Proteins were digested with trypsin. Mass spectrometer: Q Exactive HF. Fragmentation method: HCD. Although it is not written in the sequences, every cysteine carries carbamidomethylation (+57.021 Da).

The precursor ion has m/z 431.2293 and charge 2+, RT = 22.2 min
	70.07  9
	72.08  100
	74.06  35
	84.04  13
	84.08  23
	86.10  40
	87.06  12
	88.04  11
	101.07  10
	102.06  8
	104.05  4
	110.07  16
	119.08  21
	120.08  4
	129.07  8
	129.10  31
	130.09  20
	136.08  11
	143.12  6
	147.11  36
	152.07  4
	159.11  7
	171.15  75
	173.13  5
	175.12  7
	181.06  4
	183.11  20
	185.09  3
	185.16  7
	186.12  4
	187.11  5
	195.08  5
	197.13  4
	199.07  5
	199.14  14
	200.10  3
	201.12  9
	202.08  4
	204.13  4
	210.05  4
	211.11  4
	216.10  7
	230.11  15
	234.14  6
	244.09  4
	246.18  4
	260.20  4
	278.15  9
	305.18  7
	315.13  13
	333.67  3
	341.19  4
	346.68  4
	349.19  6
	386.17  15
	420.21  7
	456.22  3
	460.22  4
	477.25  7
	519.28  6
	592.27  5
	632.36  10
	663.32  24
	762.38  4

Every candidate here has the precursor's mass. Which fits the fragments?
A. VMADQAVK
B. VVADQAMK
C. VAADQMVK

Best fit: B

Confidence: 99%
Assignments:
| m/z | ion |
|---|---|
| 72.08 | Imm-V |
| 84.04 | Imm-Q-NH3 |
| 84.08 | Imm-K-NH3 |
| 88.04 | Imm-D |
| 101.07 | Imm-Q |
| 104.05 | Imm-M |
| 129.10 | y1-H2O |
| 130.09 | y1-NH3 |
| 147.11 | y1 |
| 171.15 | a2 |
| 199.14 | b2 |
| 278.15 | y2 |
| 315.13 | ADQ internal |
| 349.19 | y3 |
| 386.17 | ADQA internal |
| 460.22 | y4-NH3 |
| 477.25 | y4 |
| 592.27 | y5 |
| 663.32 | y6 |
| 762.38 | y7 |
Probable second peptide in the scan: TQIVDASK (2+), giving b2 230.11, y2 234.14, y3 305.18, y4 420.21, y5 519.28, y6 632.36